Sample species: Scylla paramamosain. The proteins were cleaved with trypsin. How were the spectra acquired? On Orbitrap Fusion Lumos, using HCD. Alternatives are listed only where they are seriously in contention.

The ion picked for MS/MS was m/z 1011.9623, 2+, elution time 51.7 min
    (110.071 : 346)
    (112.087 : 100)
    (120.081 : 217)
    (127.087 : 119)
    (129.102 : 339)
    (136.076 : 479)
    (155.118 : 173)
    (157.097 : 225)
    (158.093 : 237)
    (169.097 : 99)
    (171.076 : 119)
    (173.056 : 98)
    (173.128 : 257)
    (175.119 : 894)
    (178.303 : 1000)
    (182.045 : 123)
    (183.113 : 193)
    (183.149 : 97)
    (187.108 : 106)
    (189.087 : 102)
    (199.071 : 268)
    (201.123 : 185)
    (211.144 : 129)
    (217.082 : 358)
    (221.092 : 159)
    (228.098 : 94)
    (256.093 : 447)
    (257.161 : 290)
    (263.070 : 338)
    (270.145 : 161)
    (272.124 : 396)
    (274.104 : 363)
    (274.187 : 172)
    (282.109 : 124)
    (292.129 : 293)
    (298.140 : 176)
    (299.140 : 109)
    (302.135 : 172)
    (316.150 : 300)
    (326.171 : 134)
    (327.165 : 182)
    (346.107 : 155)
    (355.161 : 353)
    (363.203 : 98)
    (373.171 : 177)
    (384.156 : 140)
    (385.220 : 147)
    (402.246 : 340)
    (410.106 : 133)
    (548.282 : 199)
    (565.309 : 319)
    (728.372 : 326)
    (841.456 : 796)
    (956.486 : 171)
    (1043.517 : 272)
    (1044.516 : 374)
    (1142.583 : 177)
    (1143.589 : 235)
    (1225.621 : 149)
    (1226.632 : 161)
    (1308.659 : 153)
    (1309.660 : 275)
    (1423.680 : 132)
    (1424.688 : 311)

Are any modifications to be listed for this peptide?
Yes, it is modified: oxidation on M7 and oxidation on M8.

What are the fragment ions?
112.087 is Imm-R-17 | 129.102 is a2 | 136.076 is Imm-Y | 157.097 is b2 | 158.093 is y1-17 | 169.097 is internal-VS-18 | 173.056 is internal-GD | 173.128 is internal-TV-28 | 175.119 is y1 | 183.113 is internal-TV-18 | 187.108 is internal-VS | 189.087 is internal-DT-28 | 199.071 is internal-DT-18 | 201.123 is internal-TV | 217.082 is internal-DT | 221.092 is internal-YG | 256.093 is internal-GDT-18 | 257.161 is y2-17 | 263.070 is internal-DM[Oxidation] | 272.124 is b3 | 274.104 is internal-GDT | 274.187 is y2 | 292.129 is internal-YGA | 298.140 is internal-DTV-18 | 302.135 is internal-VSD | 316.150 is internal-DTV | 355.161 is b4-18 | 373.171 is b4 | 384.156 is internal-YYG | 385.220 is y4-17 | 402.246 is y4 | 410.106 is internal-DM[Oxidation]M[Oxidation] | 548.282 is y5-17 | 565.309 is y5 | 728.372 is y6 | 841.456 is y7 | 956.486 is y8 | 1043.517 is y9 | 1142.583 is y10 | 1143.589 is y10 M+1 | 1225.621 is y11-64 | 1226.632 is y11-64 M+1

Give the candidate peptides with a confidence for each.
VGDTVDM[Oxidation]M[Oxidation]VSDLYYGAVR
Reliability: 0.99

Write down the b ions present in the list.
b2, b3 and b4.

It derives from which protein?
Clotting protein (A0A3G1VUM8), residues 1473 to 1490 (not unique: other genes encoding it, 1).

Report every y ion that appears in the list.
y1, y2, y4, y5, y6, y7, y8, y9 and y10.